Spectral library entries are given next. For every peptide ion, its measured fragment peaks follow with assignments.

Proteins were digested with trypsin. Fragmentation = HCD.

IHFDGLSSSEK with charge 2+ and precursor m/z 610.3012
147.11 = 23 y1
166.06 = 44
185.13 = 5
187.11 = 11
187.14 = 8
193.10 = 8
195.08 = 17
223.15 = 20 a2
230.11 = 100
234.12 = 26
239.10 = 22
251.15 = 75 b2
257.14 = 7 internal HF-CO
285.01 = 7
285.13 = 8 internal HF
299.06 = 6
329.18 = 5
355.07 = 45
395.20 = 17
398.21 = 11 b3
510.22 = 8
519.24 = 7 y5-H2O
537.25 = 10 y5
553.76 = 47 y10++
559.27 = 6
657.29 = 12
707.36 = 30 y7
740.33 = 7
763.37 = 10
783.33 = 20
805.36 = 7 y8-NH3
822.38 = 49 y8
827.36 = 53
862.43 = 25
891.36 = 20
926.42 = 44
933.17 = 6
969.45 = 85 y9
971.47 = 8
990.42 = 22
ID confidence: very strong

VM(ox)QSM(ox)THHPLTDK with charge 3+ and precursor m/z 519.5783
147.11 = 4 y1
149.04 = 10
155.12 = 2
165.07 = 2
166.09 = 22
167.06 = 21
183.11 = 3 b2-CH4SO
223.06 = 4
225.04 = 3
230.08 = 3
239.09 = 8
247.11 = 5 b2
262.14 = 4 y2
281.05 = 8
283.03 = 2
299.06 = 100
341.02 = 2
344.98 = 19
359.03 = 12
363.19 = 9 y3
415.04 = 20
427.22 = 3
456.22 = 3
476.27 = 3 y4
484.37 = 8
559.78 = 2 y10-CH4SO++
573.32 = 17 y5
591.78 = 4 y10++
592.28 = 4 y10++ M+1
614.81 = 2
615.30 = 7
647.30 = 5 y11-NH3++
647.80 = 6
655.81 = 3 y11++
656.30 = 3
657.28 = 2
697.33 = 4
710.39 = 4
729.32 = 2 y12++
1016.52 = 4
ID confidence: very strong

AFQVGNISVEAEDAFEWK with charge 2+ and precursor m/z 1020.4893
175.12 = 28
191.12 = 31 a2
219.11 = 37 b2
333.19 = 21 y2
347.17 = 77 b3
583.83 = 21
609.31 = 22 y4
680.33 = 38 y5
730.39 = 25 b7
795.37 = 26 y6
874.42 = 29
881.45 = 22
908.49 = 21
916.52 = 24
947.51 = 45
948.00 = 58
979.50 = 62
980.01 = 100
987.50 = 44
995.48 = 30
1029.59 = 44
1036.54 = 34
1072.59 = 28
1100.58 = 45
1110.54 = 33
1124.49 = 41 y9
1166.64 = 41
1167.67 = 36
1223.56 = 23 y10
1268.64 = 27
1295.70 = 40
1310.59 = 97 y11
1423.66 = 29 y12
1451.77 = 26
1452.76 = 31
1594.76 = 52 y14
1693.79 = 23 y15
1894.00 = 34
1958.00 = 28
1958.98 = 39
ID confidence: very strong

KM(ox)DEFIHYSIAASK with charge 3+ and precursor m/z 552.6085
147.11 = 62 y1
159.11 = 16
185.16 = 39
187.14 = 18
200.10 = 20
201.12 = 18 internal SI
203.10 = 35
216.13 = 18 y2-H2O
233.09 = 42
234.14 = 80 y2
261.09 = 22
301.13 = 16 internal HY
305.18 = 17 y3
438.73 = 22 y8++
459.21 = 23 b7++
481.21 = 64
496.22 = 55
525.93 = 18
531.29 = 57
541.25 = 23
561.30 = 16
575.75 = 39 b9-NH3++
576.33 = 84 y6
584.26 = 43 b9++
646.31 = 92
667.28 = 18 b5
716.36 = 40 b6-CH4SO
732.36 = 20
739.39 = 100 y7
780.36 = 61 b6
807.41 = 45
846.42 = 84
872.44 = 43
873.43 = 19
876.46 = 54 y8
890.42 = 21
892.41 = 32
906.47 = 17
918.46 = 42
975.47 = 18
ID confidence: very strong